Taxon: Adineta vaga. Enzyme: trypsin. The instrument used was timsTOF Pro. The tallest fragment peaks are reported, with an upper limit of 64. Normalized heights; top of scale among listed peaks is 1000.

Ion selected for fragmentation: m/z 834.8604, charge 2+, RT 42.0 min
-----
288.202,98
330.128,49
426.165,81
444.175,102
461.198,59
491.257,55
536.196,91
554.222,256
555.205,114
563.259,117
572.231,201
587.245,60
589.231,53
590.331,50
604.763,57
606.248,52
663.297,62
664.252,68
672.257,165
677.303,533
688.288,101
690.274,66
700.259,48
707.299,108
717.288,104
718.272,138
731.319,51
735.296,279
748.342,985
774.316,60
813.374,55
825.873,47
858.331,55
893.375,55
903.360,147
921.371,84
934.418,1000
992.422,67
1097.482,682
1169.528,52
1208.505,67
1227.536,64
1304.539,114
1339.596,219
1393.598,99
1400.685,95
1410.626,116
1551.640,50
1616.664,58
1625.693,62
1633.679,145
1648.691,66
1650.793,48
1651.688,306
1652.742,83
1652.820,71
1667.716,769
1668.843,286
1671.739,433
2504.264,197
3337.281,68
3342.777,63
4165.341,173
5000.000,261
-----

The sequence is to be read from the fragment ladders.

Precursor (2+) at m/z 834.8604: neutral mass 1667.706 Da.

Take water plus a proton (19.018) as the start and read the y series from the C-terminus:
y2 288.202: +269.184 = possibly L/I + R
y4 563.259: +275.057 = possibly C(+57.02) + D
y5 677.303: +114.044 = N
y6 748.342: +71.039 = A
y7 934.418: +186.076 = W
y8 1097.482: +163.064 = Y
y10 1339.596: +242.114 = possibly E + L/I, or N + Q
y11 1410.626: +71.030 = A
Remaining mass between the last y ion and MH+: 258.09 = maybe E + E

The b ions, taken from the N-terminus, build up from a proton (1.007):
b ion 330.128: +329.121 = an open gap
b ion 444.175: +114.047 = N
b ion 572.231: +128.056 = Q
b ion 735.296: +163.065 = Y
b ion 921.371: +186.075 = W
b ion 992.422: +71.051 = A

These singly charged ions give only part of the sequence: <258.09>ANQYWAN<275.057><269.184>.

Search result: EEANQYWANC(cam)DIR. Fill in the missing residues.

258.09: EE, 258.085 by calculation
275.057: C(cam)D, 275.058 by calculation
269.184: IR, 269.185 by calculation
The whole peptide comes to 1667.700 Da, against 1667.706 measured.

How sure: very high, 99%
Ions assigned: 288.202 y2+; 563.259 y4+; 677.303 y5+; 748.342 y6+; 934.418 y7+; 1097.482 y8+; 1339.596 y10+; 1410.626 y11+; 330.128 b3+; 444.175 b4+; 572.231 b5+; 735.296 b6+; 921.371 b7+; 992.422 b8+; 731.319 y6-NH3+; 1208.505 y9-NH3+; 604.763 y9-NH3++; 1393.598 y11-NH3+; 426.165 b4-H2O+; 554.222 b5-H2O+; 555.205 b5-NH3+; 717.288 b6-H2O+; 718.272 b6-NH3+; 903.360 b7-H2O+; 707.299 a6+; 893.375 a7+